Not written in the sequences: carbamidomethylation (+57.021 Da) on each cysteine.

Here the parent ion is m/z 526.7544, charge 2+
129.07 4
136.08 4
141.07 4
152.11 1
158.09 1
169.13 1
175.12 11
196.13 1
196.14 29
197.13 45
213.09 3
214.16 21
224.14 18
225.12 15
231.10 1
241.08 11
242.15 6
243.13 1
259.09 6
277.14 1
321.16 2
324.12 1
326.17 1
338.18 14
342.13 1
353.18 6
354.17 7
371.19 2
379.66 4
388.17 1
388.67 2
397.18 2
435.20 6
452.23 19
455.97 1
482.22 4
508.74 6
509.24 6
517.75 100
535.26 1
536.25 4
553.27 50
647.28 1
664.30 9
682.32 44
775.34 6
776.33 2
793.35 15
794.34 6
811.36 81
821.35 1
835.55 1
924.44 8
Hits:
  QLEQ(deam)TNYR 99%
Elemental formula: C44H69N13O17
Precursor error: +0.8 ppm
Protein: Myeloid differentiation primary response protein MyD88 (MYD88, Q99836)
Taxon: Homo sapiens
Explained peaks: 136.08 is imm Y | 158.09 is y1-NH3 | 175.12 is y1 | 213.09 is internal-Q(deam)T-H2O | 214.16 is a2 | 224.14 is b2-H2O | 225.12 is b2-NH3 | 231.10 is internal-Q(deam)T | 241.08 is internal-EQ(deam)-H2O | 242.15 is b2 | 243.13 is internal-LE | 259.09 is internal-EQ(deam) | 277.14 is y4^2+ | 321.16 is y2-NH3 | 338.18 is y2 | 353.18 is b3-H2O | 354.17 is b3-NH3 | 371.19 is b3 | 397.18 is y6-H2O^2+ | 435.20 is y3-NH3 | 452.23 is y3 | 482.22 is b4-H2O | 517.75 is parent-H2O^2+ | 535.26 is y4-H2O | 536.25 is y4-NH3 | 553.27 is y4 | 664.30 is y5-H2O | 682.32 is y5 | 793.35 is y6-H2O | 794.34 is y6-NH3 | 811.36 is y6 | 924.44 is y7

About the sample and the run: The specimen is from Homo sapiens. Enzyme: trypsin. The fragments were produced by HCD.